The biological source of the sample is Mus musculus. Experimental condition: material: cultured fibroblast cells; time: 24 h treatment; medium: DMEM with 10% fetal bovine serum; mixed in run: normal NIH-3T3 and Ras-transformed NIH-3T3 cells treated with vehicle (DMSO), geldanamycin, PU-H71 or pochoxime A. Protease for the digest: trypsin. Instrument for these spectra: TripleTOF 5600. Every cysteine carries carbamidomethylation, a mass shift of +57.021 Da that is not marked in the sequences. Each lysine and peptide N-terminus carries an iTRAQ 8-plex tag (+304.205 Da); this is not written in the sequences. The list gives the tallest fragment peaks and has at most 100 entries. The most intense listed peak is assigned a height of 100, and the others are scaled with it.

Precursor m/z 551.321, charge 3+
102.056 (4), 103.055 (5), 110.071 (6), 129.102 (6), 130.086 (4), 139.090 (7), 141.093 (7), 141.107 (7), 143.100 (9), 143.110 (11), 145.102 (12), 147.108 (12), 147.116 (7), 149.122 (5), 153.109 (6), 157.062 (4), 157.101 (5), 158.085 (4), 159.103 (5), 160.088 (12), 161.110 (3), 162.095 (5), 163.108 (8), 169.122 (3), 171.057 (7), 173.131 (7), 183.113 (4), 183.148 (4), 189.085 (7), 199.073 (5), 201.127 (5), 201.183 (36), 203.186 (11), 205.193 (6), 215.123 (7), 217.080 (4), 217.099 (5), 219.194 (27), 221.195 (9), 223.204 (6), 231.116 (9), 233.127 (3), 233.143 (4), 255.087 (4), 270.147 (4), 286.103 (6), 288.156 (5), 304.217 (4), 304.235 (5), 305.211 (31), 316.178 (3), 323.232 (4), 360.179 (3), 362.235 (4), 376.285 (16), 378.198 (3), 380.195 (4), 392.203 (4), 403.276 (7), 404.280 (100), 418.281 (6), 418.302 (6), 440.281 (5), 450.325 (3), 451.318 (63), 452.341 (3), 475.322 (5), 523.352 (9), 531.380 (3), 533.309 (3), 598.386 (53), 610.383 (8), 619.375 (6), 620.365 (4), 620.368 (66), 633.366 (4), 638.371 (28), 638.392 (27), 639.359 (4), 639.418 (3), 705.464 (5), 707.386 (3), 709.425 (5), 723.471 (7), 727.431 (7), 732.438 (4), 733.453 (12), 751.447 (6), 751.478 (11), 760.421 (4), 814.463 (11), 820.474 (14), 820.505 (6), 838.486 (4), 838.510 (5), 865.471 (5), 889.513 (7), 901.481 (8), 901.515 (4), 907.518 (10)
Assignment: VFSLSSEFK
Estimated probability: 99%
Competing matches: n/a
PTMs: only the fixed ones | Theoretical neutral mass: 1650.9442 Da | Bond coverage: 7 of 8 | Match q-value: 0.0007 | From protein: U5 small nuclear ribonucleoprotein 200 kDa helicase (Snrnp200, Q6P4T2) | Position in protein: 1017-1025 | Stretches of unproven order: F2-S3
Assignments: 102.056: imm(E), 189.085: SE-CO internal, 199.073: SE-H2O internal, 217.080: SE internal, 270.147: SLS-H2O internal, 288.156: SLS internal, 305.211: tag ion, 376.285: a1, 404.280: b1, 451.318: y1, 523.352: a2, 598.386: y2, 610.383: a3, 620.368: b3-H2O, 638.392: b3, 709.425: y3-H2O, 723.471: a4, 727.431: y3, 733.453: b4-H2O, 751.478: b4, 814.463: y4, 820.474: b5-H2O, 838.486: b5, 901.481: y5, 907.518: b6-H2O